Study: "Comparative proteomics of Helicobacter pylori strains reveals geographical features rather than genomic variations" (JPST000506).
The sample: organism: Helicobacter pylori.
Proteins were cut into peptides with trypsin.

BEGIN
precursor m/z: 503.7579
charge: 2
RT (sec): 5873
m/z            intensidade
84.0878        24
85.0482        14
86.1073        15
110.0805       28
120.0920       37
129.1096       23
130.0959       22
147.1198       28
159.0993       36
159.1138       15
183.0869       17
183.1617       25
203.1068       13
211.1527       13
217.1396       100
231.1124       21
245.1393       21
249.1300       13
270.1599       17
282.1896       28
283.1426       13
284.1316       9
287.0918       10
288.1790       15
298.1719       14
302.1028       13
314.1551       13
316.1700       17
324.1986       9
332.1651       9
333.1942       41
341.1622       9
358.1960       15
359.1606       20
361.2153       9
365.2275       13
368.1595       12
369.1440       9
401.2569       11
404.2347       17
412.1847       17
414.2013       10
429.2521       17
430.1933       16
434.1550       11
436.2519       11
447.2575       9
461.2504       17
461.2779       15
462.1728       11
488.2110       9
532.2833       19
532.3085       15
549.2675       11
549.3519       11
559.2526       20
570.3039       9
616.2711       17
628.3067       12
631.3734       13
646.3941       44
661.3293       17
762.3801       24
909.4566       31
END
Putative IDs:
  PFTEAGAWK, probability 0.99
Modified residues: none
Elemental formula: C48H67N11O13
Error: +9.2 ppm
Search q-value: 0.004
Species: Helicobacter pylori
Neutral mass: 1005.501 Da
Peak labels: y2 333.19, y8 909.46, y7 762.38, y5 532.28, y2-NH3 316.17, y4 461.25, y3 404.23, y6 661.33